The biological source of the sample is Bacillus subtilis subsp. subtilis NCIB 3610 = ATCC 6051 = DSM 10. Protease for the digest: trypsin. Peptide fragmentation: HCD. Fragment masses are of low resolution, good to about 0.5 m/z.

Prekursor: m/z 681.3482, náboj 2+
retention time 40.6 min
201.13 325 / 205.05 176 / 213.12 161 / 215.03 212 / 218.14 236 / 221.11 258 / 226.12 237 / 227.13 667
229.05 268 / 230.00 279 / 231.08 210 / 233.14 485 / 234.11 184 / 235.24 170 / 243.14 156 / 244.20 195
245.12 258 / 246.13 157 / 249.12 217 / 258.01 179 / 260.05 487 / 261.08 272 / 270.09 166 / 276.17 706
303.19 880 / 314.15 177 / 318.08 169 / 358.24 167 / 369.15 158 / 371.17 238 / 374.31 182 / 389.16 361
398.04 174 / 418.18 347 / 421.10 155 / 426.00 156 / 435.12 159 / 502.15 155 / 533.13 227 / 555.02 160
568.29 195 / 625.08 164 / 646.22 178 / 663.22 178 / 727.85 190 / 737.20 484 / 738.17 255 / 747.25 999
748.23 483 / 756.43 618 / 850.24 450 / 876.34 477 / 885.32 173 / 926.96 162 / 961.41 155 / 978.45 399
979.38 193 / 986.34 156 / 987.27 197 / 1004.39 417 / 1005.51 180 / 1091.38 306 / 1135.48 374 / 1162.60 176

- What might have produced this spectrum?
  LLMQEPFQEAR
ID confidence: secure, 99%

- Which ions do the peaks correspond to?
  y2 (246.13), y6 (747.25), y6 2+ (374.31), y7 (876.34), y8 (1004.39), y9 (1135.48), y9 2+ (568.29), b2 (227.13), b3 (358.24), y2-NH3 (229.05), y6 iso1 (748.23), y8 iso1 (1005.51)